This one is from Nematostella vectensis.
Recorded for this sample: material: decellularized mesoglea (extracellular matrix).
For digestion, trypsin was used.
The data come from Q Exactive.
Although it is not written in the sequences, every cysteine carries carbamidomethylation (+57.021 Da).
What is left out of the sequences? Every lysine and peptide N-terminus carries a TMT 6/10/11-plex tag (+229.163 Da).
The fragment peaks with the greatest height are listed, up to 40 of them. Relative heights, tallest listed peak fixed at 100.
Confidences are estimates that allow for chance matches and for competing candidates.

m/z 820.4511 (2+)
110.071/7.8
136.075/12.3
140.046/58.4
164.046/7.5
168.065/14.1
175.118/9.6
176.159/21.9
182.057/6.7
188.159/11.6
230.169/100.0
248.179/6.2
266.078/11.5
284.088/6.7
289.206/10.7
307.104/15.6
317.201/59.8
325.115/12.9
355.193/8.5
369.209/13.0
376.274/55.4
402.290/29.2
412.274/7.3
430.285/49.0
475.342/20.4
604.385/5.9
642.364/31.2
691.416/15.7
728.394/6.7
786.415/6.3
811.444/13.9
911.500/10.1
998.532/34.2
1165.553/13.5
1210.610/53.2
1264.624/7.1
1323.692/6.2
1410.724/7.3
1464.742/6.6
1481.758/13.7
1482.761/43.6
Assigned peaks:
376.274 y1 +K
475.342 y2 +V
604.385 y3 +E
691.416 y4 +S
911.500 y6 +GY
998.532 y7 +S
1210.610 y9 +PD
1323.692 y10 +L
317.201 b1 +S
430.285 b2 +L
642.364 b4 +PD
786.415 b6 +SG
1165.553 b9 +YSE
1264.624 b10 +V
412.274 b2-H2O
289.206 a1
402.290 a2
811.444 precursor-H2O++
136.075 imm. Y
230.169 cleaved tag
Plausible peptides:
#1 SLPDSGYSEVK 99%
Elemental formula: C67[13C]8H120N14[15N]2O24 | Monoisotopic mass: 1638.8870 Da | Mass error: +0.4 ppm | Matched intensity: 65% | Backbone bonds with an ion: 9 of 10 | Organism: Nematostella vectensis